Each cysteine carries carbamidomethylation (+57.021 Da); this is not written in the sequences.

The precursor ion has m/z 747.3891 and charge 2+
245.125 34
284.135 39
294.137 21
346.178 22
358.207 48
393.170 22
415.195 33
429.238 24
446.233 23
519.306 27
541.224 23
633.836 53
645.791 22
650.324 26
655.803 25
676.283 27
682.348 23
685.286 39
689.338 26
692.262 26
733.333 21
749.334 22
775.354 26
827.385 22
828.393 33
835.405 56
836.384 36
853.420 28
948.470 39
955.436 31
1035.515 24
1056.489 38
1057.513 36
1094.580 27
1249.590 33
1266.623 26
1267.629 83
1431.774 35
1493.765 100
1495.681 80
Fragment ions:
358.21,y3
429.24,y4
835.41,y8
948.47,y9
1035.52,y10
346.18,b3
1493.77,precursor
Leading candidate: IMTISIGEGYAPNK
Match confidence: high, 90%
PTMs: none
Error: +2.7 ppm
Bond coverage: 6 of 13
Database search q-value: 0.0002
Protein match: Plakophilin-2 (Pkp2, Q9CQ73)
Neutral mass: 1492.764 Da
Residues the ladder does not order: I1-T3, G7-Y10, P12-K14

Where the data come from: The biological material was derived from Mus musculus. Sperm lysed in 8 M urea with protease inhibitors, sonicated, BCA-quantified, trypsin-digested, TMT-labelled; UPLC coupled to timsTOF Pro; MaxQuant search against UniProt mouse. Experimental condition: material: sperm from caudal epididymis; time: 8 weeks old; multiplexed genotypes: Tmem232 knockout and wild type. Peptides were generated by digestion with trypsin. Acquisition was done on timsTOF Pro. Processing: isotope clusters collapsed and converted to charge 1; other peaks left as measured.